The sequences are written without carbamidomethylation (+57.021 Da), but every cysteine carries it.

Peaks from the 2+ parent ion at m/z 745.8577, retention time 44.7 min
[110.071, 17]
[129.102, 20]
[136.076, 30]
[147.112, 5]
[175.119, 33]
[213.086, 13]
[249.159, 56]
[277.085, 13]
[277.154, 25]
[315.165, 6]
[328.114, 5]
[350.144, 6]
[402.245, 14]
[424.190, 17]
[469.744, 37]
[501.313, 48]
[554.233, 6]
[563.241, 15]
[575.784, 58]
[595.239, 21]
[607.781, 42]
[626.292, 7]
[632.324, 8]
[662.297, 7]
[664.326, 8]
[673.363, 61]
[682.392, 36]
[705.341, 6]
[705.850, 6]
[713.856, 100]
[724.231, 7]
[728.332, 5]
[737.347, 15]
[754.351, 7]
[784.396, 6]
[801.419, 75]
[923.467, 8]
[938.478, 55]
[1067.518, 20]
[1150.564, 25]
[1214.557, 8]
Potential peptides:
1. YIM[Oxidation]EHQGDVQVR 99%
Mods: oxidation on M3 | Elemental formula: C63H99N19O21S | Bond coverage: 9 of 11 | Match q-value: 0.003 | Precursor neutral mass: 1489.701 Da
Peaks accounted for: {"immonium H": 110.071, "immonium Y": 136.076, "y1": 175.119, "a2": 249.159, "internal-M[Oxidation]E": 277.085, "b2": 277.154, "y3": 402.245, "b3": 424.190, "y8²⁺": 469.744, "y4": 501.313, "y10-CH4SO²⁺": 575.784, "y10²⁺": 607.781, "b5-CH4SO": 626.292, "y11-CH4SO²⁺": 632.324, "y11²⁺": 664.326, "y6": 673.363, "precursor-CH4SO²⁺": 713.856, "precursor-NH3²⁺": 737.347, "b6-CH4SO": 754.351, "y7-NH3": 784.396, "y7": 801.419, "y8": 938.478, "y9": 1067.518, "y10-CH4SO": 1150.564, "y10": 1214.557}

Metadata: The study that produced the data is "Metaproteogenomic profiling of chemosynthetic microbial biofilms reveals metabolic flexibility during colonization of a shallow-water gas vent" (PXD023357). The sample: organism: microbial mat metagenome (Epsilon- and Gammaproteobacteria); material: filamentous microbial biofilm; setting: shallow-water marine gas vent, about 3 m depth; extract: total protein, Laemmli buffer and urea, in-gel trypsin digest; method: label-free nanoLC-MS/MS, C18, Q Exactive HF, data-dependent acquisition. Proteins were cut into peptides with trypsin.